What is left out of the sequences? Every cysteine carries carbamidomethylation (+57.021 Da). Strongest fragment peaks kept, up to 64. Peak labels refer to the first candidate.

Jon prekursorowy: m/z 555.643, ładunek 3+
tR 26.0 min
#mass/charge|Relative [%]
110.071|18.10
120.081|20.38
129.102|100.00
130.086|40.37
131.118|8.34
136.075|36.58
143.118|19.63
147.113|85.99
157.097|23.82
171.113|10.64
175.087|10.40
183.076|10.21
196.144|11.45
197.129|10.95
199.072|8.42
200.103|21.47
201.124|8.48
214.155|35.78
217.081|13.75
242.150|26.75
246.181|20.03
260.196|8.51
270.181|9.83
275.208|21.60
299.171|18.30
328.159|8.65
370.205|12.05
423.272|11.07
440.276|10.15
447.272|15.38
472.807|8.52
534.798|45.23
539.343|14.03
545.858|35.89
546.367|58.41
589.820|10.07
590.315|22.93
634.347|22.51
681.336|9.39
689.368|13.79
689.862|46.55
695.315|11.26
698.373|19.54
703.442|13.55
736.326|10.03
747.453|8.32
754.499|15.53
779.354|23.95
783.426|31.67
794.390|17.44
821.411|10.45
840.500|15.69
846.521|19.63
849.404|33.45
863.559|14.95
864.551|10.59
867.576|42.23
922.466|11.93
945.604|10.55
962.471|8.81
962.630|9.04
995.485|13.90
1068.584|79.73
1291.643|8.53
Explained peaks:
ion	m/z
y1 +K	147.113
y2 +K	275.208
y7	840.500
y9 +PM	1068.584
y9 2+	534.798
y11 2+ +AQ	634.347
y12 2+ +Q	698.373
y14 2+ +GL	783.426
b2 +VG	157.097
b3 +L	270.181
b12	1291.643
y1-NH3	130.086
y10-H2O 2+	589.820
y10-NH3 2+	590.315
y12-H2O 2+	689.368
y12-NH3 2+	689.862
a2	129.102
int(GL-CO)	143.118
int(GL)	171.113
int(SE-H2O)	199.072
int(QA)	200.103
int(LQ-CO)	214.155
int(SE)	217.081
int(LQ)	242.150
int(GLQ)	299.171
int(QAQ)	328.159
int(GLQA)	370.205
int(PMHSEL)	695.315
immonium H	110.071
Likeliest peptide: VGLQAQPMHSELVKK - confident, 99%
Modifications: none
Elemental formula: C73H125N21O21S
Observed mass: 1663.907 Da
Order not fixed by the main ion series: A5-Q6, P7-M8, H9-L12

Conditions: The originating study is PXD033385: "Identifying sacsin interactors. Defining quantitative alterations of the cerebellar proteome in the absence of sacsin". The study covers Homo sapiens and Mus musculus. Experimental condition: strain: C57BL/6; material: cerebellum; genotype: wild type; extract: whole tissue lysate (8 M urea); method: Orbitrap Exploris 480. Proteins were cut into peptides with trypsin. Fragmentation method: HCD.